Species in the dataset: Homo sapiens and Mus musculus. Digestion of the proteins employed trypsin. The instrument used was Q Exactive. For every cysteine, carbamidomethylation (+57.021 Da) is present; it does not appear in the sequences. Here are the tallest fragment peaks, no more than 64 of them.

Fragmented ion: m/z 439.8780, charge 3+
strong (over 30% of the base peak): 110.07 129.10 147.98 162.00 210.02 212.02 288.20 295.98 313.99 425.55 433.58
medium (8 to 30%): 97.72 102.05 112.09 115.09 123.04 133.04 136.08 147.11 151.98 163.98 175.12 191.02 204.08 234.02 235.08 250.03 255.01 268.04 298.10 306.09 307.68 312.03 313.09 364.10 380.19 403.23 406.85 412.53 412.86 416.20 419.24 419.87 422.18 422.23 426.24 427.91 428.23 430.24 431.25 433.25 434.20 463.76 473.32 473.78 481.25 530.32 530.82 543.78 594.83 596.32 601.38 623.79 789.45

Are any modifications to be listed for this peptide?
Nope.

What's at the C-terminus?
That is arginine (R).

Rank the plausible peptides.
ACCHSTGAGKLR (confident)

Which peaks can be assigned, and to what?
[(110.07, "imm(H)"), (112.09, "imm(R-NH3)"), (133.04, "imm(C(cam))"), (175.12, "y1+"), (204.08, "a2+"), (288.20, "y2+"), (416.20, "y11+++"), (434.20, "prec-NH3+++"), (463.76, "y9++"), (473.32, "y4+"), (543.78, "y10++"), (601.38, "y6+"), (623.79, "y11++"), (789.45, "y8+")]